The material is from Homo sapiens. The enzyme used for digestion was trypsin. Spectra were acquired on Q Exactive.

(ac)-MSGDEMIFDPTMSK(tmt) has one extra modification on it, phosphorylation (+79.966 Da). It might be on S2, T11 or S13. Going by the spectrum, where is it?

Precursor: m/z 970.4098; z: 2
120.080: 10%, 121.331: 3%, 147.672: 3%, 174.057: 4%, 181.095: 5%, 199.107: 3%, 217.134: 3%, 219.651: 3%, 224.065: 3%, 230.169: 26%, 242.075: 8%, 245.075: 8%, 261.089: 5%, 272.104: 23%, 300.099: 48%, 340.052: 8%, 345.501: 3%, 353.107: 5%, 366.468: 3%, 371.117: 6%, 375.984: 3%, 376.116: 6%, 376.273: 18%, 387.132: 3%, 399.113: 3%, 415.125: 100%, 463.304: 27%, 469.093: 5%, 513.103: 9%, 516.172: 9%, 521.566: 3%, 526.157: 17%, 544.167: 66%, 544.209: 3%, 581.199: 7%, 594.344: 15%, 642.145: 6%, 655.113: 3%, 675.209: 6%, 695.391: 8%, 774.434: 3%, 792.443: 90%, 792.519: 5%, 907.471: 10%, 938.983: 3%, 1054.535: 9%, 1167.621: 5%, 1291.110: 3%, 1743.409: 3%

The modification resides on S2; written in full, (ac)-MS(ph)GDEMIFDPTMSK(tmt). It is S2, and not T11, that fits y5+ at 792.443, y6+ at 907.471 and y7+ at 1054.535. Fits S2, not S13: y2+ at 463.304, y3+ at 594.344 and y5+ at 792.443.

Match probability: 99%
Peak identities: 120.08 Imm-F | 174.06 b1+ | 181.10 int PT-H2O | 199.11 int PT | 230.17 tag ion | 245.08 int DE | 261.09 int EM | 300.10 b3-H3PO4+ | 340.05 int S(ph)GD | 376.12 int DEM | 376.27 y1+ | 415.13 b4-H3PO4+ | 463.30 y2+ | 469.09 int S(ph)GDE | 513.10 b4+ | 544.17 b5-H3PO4+ | 594.34 y3+ | 642.15 b5+ | 675.21 b6-H3PO4+ | 695.39 y4+ | 774.43 y5-H2O+ | 792.44 y5+ | 907.47 y6+ | 1054.54 y7+ | 1167.62 y8+